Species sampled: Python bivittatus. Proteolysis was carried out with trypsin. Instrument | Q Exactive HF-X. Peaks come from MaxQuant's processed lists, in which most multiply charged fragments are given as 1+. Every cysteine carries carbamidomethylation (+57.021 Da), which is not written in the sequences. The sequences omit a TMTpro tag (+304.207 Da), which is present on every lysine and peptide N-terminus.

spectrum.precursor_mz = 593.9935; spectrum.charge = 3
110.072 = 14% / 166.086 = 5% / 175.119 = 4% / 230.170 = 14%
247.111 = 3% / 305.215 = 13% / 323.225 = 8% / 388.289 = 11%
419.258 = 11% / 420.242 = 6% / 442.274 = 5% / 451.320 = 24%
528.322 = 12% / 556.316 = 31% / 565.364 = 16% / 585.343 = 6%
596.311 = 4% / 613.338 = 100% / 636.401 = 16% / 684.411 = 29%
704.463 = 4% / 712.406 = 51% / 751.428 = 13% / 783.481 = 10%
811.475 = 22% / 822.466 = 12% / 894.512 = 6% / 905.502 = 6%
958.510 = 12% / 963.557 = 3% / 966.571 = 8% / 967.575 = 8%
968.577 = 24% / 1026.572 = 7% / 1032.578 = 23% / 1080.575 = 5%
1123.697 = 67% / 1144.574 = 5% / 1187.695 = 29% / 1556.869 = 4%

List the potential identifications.
NHGVVM[+15.9949]ADANK - firm

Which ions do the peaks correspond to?
imm. H at 110.072; int. VM[+15.9949] at 247.111; tag ion at 305.215; b1 at 419.258; y1 at 451.320; a2 at 528.322; b2 at 556.316; y2 at 565.364; a3 at 585.343; b3-NH3 at 596.311; b3 at 613.338; y3 at 636.401; a4 at 684.411; b4 at 712.406; y4 at 751.428; a5 at 783.481; b5 at 811.475; y5 at 822.466; b6-CH4SO at 894.512; y6-CH4SO at 905.502; b6 at 958.510; b8-CH4SO at 1080.575; b8 at 1144.574